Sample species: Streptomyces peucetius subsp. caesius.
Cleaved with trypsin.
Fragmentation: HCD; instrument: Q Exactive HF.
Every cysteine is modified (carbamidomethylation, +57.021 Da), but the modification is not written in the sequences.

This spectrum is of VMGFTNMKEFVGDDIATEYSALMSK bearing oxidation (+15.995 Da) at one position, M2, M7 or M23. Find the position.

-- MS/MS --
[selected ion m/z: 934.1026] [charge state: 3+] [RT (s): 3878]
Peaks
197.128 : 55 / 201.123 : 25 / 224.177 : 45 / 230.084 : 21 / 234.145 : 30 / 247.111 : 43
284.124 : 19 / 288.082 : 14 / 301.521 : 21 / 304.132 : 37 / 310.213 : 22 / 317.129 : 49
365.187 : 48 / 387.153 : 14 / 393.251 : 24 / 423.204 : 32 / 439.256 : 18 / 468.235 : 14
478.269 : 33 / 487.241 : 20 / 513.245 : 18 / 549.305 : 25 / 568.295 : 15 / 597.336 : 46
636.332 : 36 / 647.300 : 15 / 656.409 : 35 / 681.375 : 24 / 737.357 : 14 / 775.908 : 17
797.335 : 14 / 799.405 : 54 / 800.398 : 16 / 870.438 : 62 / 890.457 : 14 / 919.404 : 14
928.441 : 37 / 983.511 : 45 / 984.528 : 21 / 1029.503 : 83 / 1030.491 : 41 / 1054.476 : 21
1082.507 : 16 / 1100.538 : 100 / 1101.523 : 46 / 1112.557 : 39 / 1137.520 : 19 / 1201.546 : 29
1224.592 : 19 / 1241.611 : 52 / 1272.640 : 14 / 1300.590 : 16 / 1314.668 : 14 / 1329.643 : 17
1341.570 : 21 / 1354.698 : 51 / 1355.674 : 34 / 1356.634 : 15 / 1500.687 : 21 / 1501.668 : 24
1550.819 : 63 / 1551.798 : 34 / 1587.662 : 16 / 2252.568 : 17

A fit to b(2) at 247.111 and b(3) at 304.132 is obtained with M2 and not with M7. There is a fit between y(7) at 799.405, y(9) at 1029.503 and y(10) at 1100.538 and M2, and none between y(7) at 799.405, y(9) at 1029.503 and y(10) at 1100.538 and M23. M2 is the site: VM[Oxidation]GFTNMKEFVGDDIATEYSALMSK.

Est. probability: 0.99
Annotated peaks:
234.145  y(2)
247.111  b(2)
288.082  internal GDD
304.132  b(3)
365.187  y(3)
387.153  internal VGDD
478.269  y(4)
549.305  y(5)
636.332  y(6)
797.335  b(7)
799.405  y(7)
800.398  y(15)^2
928.441  y(8)
1029.503  y(9)
1054.476  b(9)
1082.507  y(10)-H2O
1100.538  y(10)
1201.546  b(10)
1300.590  b(11)
1500.687  y(14)
1587.662  b(14)